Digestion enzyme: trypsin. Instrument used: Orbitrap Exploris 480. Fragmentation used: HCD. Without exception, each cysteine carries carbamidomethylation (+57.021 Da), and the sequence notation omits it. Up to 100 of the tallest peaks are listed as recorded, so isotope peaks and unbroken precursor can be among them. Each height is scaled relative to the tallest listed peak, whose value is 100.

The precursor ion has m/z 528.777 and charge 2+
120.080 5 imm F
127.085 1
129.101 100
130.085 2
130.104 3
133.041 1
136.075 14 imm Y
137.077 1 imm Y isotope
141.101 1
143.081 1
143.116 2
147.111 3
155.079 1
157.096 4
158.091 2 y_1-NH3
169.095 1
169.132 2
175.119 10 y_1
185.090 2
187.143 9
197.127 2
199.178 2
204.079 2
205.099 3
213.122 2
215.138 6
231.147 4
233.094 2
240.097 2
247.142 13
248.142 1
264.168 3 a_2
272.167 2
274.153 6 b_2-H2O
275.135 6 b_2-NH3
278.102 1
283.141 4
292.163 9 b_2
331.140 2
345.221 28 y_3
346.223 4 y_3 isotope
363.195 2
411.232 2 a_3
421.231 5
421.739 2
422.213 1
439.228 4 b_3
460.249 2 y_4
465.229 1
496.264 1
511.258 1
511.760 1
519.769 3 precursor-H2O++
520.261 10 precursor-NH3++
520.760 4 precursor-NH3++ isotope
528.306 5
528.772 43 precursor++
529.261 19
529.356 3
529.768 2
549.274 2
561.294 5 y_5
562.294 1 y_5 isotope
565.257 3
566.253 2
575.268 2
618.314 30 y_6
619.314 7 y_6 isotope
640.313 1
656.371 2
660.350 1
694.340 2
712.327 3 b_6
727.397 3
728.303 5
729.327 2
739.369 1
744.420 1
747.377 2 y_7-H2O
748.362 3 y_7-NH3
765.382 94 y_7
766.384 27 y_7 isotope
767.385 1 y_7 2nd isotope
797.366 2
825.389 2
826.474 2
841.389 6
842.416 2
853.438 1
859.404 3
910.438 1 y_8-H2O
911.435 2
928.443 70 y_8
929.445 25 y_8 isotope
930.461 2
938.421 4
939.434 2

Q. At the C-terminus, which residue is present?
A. The residue is arginine (R).

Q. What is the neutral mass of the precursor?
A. The calculation (m/z − 1.00728) × 2 returns 1055.539 Da.

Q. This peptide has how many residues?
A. Residue count: 9.

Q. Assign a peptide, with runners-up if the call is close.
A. KYFGTDGIR
Conf.: almost certain, 99%

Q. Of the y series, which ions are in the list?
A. y1, y3, y4, y5, y6, y7 and y8.

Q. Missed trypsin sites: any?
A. Number missed: 1, directly after K1.

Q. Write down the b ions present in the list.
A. b2, b3 and b6.